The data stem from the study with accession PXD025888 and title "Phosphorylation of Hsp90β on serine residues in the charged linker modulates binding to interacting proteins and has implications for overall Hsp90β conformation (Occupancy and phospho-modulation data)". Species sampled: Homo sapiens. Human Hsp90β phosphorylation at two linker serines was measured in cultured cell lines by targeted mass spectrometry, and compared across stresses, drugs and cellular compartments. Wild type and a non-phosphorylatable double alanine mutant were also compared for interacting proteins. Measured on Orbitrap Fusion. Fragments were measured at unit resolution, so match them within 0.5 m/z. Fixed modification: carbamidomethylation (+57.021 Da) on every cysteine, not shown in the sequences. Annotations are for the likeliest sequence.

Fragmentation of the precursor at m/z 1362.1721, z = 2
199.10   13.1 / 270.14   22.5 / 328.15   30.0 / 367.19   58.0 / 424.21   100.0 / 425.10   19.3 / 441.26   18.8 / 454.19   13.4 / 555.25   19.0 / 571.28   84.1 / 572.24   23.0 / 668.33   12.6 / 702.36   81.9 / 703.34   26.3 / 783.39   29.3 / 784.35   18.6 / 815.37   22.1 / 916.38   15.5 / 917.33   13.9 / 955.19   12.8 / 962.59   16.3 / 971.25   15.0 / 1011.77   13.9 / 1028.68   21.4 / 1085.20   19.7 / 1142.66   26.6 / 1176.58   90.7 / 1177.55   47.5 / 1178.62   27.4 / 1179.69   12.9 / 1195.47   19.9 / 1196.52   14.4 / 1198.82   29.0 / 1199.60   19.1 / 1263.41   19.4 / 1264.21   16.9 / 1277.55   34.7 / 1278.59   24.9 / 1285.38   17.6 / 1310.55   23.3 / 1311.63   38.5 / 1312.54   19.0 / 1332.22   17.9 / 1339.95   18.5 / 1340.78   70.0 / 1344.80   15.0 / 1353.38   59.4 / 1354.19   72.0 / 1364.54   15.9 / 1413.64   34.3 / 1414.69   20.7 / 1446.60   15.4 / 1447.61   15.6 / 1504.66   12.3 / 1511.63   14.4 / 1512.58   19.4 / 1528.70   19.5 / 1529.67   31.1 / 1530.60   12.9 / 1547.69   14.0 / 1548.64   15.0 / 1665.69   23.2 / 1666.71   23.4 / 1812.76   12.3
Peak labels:
  270.14 y2 +DK(+8)
  367.19 y3 +P
  424.21 y4 +G
  571.28 y5 +F
  702.36 y6 +M
  815.37 y7 +I
  916.38 y8 +T
  1176.58 y10 +PY
  1277.55 y11 +T
  1413.64 y12 +K(+8)
  1528.70 y13 +D
  1665.69 y14 +H
  1812.76 y15 +F
  971.25 y16++ +Q
  1028.68 y17++ +D
  1085.20 y18++ +L
  1198.82 y20++ +LN
  1311.63 y22++ +PE
  199.10 b2 +TP
  328.15 b3 +E
  441.26 b4 +L
  555.25 b5 +N
  668.33 b6 +L
  783.39 b7 +D
  1195.47 b10 +QFH
  1310.55 b11 +D
  1446.60 b12 +K(+8)
  1547.69 b13 +T
  955.19 b16++ +PYT
  1511.63 y13-NH3
  1529.67 b13-H2O
  1353.38 precursor-H2O++
  425.10 y4 M+1
  572.24 y5 M+1
  703.34 y6 M+1
  784.35 b7 M+1
  1177.55 y10 M+1
  1196.52 b10 M+1
  1278.59 y11 M+1
  1414.69 y12 M+1
  1447.61 b12 M+1
  1530.60 b13-H2O M+1
  1548.64 b13 M+1
  1666.71 y14 M+1
First choice: TPELNLDQFHDK(+8)TPYTIMFGPDK(+8) (prob. 99%)
Molecular formula: C111[13C]12H183N25[15N]4O38S
Calculated monoisotopic mass: 2722.3284 Da
Mass error: +0.5 ppm
Explained intensity: 74%
Cleavages seen: 20 of 22
From protein: Calnexin (CANX, P27824)
Location: 171-193
Species: Homo sapiens
Measured neutral mass: 2722.330 Da
Order taken from the database: P14-Y15, D22-K23